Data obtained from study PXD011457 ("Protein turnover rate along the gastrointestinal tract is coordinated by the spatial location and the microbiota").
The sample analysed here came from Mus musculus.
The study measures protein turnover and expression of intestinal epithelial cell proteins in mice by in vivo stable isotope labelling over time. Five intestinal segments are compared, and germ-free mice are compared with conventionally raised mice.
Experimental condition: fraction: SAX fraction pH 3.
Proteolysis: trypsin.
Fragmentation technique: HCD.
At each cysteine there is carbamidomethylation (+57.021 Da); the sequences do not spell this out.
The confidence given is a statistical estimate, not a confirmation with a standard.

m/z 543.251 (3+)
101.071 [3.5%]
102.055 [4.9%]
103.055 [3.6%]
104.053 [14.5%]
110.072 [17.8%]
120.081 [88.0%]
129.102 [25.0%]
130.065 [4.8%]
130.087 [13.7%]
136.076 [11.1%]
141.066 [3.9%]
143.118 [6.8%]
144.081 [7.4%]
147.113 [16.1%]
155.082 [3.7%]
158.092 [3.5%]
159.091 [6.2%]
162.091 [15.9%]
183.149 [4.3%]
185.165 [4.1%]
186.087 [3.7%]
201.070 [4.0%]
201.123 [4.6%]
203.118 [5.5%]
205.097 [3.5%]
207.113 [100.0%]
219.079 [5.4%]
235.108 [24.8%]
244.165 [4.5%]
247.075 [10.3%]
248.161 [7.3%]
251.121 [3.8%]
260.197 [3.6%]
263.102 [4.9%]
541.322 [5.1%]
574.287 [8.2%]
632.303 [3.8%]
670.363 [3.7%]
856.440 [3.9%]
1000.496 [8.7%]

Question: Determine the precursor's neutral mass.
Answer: Evaluating 3 × (m/z − 1.00728) gives 1626.731 Da.

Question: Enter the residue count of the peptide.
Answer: 13 residues long.

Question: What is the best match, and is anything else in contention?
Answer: SFMDFGSWERHTK
Posterior probability: 0.99

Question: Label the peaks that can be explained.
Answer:
y1 147.113
y2 248.161
y4 541.322
y5 670.363
y6 856.440
y8 1000.496
y9++ 574.287
b2 235.108
y1-H2O 129.102
y1-NH3 130.087
a2 207.113
int FG 205.097
int MD-CO 219.079
int MD 247.075
int DF 263.102
Imm-E 102.055
Imm-M 104.053
Imm-H 110.072
Imm-F 120.081
Imm-W 159.091